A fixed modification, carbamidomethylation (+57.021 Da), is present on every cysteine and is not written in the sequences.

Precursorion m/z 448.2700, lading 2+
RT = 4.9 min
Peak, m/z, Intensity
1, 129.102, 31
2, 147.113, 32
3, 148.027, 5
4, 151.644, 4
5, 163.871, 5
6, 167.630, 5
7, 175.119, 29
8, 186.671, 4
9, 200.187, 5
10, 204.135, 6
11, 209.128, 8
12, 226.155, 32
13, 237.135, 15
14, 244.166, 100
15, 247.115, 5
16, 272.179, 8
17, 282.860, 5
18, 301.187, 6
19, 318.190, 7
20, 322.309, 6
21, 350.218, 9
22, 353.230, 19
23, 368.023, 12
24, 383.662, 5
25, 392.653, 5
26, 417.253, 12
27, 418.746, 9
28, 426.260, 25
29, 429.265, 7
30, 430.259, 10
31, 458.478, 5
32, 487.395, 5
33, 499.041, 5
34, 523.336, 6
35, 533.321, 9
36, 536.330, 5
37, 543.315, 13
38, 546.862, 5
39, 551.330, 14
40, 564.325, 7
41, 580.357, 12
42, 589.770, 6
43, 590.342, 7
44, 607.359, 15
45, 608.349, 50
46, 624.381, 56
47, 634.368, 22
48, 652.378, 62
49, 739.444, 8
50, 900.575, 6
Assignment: RPVPTTPK
Confidence: 99%
PTMs: none | Formula: C40H70N12O11 | Precursor mass error: -3.6 ppm | Share of listed intensity explained: 55% | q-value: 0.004
Identified fragments: 147.113: y1+, 244.166: y2+, 543.315: y5+, 353.230: b3+, 551.330: b5+, 652.378: b6+, 129.102: y1-H2O+, 226.155: y2-H2O+, 237.135: b2-NH3+, 533.321: b5-H2O+, 634.368: b6-H2O+, 523.336: a5+, 624.381: a6+

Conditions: Proteolysis: trypsin. Run on Q Exactive.